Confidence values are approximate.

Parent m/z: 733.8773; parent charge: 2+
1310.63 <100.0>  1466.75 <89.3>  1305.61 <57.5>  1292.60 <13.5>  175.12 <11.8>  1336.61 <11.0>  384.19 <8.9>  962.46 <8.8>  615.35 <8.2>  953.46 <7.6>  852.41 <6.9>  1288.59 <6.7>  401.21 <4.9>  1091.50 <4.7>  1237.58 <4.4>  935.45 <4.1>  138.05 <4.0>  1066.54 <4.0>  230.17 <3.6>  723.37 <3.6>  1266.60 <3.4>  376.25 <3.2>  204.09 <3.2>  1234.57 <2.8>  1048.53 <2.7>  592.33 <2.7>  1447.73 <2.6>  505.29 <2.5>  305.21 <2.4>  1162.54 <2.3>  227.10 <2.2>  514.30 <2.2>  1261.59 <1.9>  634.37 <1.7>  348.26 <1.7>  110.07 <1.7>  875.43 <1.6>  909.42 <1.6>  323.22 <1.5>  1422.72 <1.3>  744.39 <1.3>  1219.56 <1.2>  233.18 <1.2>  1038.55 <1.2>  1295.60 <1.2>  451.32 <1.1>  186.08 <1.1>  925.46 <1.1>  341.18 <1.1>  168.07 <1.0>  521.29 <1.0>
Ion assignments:
- 175.12: y1
- 305.21: whole tag
- 348.26: a1
- 376.25: b1
- 384.19: y3-NH3
- 401.21: y3
- 505.29: b2
- 514.30: y4
- 592.33: b3
- 615.35: y5
- 723.37: b4
- 744.39: y6
- 852.41: b5
- 875.43: y7
- 925.46: a6
- 935.45: b6-H2O
- 953.46: b6
- 962.46: y8
- 1038.55: a7
- 1048.53: b7-H2O
- 1066.54: b7
- 1091.50: y9
- 1466.75: parent
Candidate: [TMTpro]-AESMETLPER
P(correct): 99%
Modifications: a TMTpro tag on the N-terminus; Chemical formula: C55[13C]7H104N14[15N]2O22S; Bonds covered: 8 of 9; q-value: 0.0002; Neutral mass: 1465.740 Da; Order not fixed by the main ion series: P8-E9

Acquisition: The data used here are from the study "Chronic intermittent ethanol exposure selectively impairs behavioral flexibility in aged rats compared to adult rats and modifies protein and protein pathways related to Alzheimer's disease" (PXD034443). The sample originates from Rattus norvegicus. Experimental condition: material: hippocampus; time: young adult (8 weeks old at start); tmt mix: ethanol gavage and water gavage rats; fraction: 8. The proteins underwent trypsin digestion. Data acquired on Q Exactive HF.